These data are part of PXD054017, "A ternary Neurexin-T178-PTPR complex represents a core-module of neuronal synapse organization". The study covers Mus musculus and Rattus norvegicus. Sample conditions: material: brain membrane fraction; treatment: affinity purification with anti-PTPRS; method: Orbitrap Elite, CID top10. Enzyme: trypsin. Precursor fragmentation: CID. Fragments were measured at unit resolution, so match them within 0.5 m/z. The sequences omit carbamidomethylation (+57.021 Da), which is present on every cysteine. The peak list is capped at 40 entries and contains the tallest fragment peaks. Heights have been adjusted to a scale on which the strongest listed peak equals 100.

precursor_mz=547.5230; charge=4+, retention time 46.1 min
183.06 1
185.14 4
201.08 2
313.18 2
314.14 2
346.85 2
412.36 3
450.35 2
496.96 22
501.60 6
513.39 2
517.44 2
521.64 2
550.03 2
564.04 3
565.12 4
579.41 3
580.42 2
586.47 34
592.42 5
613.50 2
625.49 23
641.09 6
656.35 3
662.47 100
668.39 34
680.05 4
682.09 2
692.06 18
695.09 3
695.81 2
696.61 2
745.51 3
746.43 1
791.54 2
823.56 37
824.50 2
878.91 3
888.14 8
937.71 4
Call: LAQVEPGEHVTGM[Oxidation]ELEFKR at M+1
P(correct): 45%
Lower-ranked matches: LAQ[Deamidated]VEPGEHVTGM[Oxidation]ELEFKR [30%]; other [25%]
Either deamidation, or the instrument picked a heavier isotope.
Neutral mass: 2186.063 Da (M+1 peak)
Peaks accounted for, taking the likeliest candidate:
y3 450.35
y4 579.41
y5 2+ 346.85
y9 2+ 564.04
y10 2+ 613.50
y11 2+ 682.09
y14 2+ 823.56
y15 2+ 888.14
y16 2+ 937.71
y16 3+ 625.49
y17 3+ 668.39
y18 3+ 692.06
b2 185.14
b3 313.18
b4 412.36
y15-H2O 3+ 586.47